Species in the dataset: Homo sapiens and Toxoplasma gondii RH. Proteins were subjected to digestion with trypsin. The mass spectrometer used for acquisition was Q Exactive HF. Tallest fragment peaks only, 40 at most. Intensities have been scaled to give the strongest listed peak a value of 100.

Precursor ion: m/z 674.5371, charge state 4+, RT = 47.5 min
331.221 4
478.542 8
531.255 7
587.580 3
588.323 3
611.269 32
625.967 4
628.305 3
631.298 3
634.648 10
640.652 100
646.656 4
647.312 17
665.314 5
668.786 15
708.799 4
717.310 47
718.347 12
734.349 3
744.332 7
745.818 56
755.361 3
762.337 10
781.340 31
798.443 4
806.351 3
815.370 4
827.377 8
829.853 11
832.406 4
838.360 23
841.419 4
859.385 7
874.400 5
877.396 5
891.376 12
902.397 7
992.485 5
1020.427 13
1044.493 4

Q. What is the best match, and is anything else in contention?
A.
#1 M(+15.99)KELEDEENAGPDC(+57.02)AASEDAADRR, probability 99%

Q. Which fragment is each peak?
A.
ion	m/z
y2	331.221
y13+++	478.542
y10++	531.255
y5	588.323
y11++	611.269
b5	647.312
y12++	668.786
y13-NH3++	708.799
y13++	717.310
b6-H2O	744.332
y14++	745.818
b6	762.337
y15++	781.340
y7-NH3	815.370
b7-CH4SO	827.377
y16-NH3++	829.853
y16++	838.360
b7	891.376
y8-NH3	902.397
b8	1020.427

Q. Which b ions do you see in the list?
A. b5, b6, b7 and b8.

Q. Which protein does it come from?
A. XPA binding protein 2 family protein (BN1205_106640, B6KR44, Toxoplasma gondii), residues 336 to 359.

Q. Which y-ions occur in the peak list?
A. y2, y5, y10, y11, y12, y13, y14, y15 and y16.